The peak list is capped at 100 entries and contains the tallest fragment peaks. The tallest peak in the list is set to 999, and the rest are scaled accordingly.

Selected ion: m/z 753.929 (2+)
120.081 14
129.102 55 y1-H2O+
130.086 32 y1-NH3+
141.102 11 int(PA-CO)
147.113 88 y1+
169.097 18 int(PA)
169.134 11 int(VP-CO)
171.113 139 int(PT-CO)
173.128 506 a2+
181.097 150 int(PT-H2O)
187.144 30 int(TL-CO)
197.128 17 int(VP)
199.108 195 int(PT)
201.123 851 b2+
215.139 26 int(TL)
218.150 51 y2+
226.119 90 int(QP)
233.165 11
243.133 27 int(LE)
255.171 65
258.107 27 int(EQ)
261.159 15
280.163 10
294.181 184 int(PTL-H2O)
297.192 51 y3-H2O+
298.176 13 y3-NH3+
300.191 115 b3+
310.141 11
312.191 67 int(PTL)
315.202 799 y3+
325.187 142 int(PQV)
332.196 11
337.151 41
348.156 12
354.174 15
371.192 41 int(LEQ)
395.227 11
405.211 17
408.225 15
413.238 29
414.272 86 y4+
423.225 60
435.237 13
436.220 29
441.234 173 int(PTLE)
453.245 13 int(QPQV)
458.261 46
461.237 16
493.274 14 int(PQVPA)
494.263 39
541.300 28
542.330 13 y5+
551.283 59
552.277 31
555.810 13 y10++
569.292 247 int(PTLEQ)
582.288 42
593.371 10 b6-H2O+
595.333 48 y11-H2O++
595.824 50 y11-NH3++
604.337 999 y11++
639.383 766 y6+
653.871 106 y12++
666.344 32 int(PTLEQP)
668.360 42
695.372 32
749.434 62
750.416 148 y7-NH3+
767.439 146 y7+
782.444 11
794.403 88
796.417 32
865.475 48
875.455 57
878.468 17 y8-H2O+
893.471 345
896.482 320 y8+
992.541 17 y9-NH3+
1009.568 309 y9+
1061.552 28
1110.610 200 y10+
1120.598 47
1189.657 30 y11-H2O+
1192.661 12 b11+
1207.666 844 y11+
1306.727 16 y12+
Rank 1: SLVPTLEQPQVPAK
Confidence: 99%
Modified residues: none
Calculated monoisotopic mass: 1505.8453 Da
Matched intensity: 85%
Organism: Homo sapiens
Neutral mass: 1505.843 Da
Order not fixed by the main ion series: S1-L2

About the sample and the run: Species of origin: Homo sapiens. Spectra were acquired by HCD fragmentation.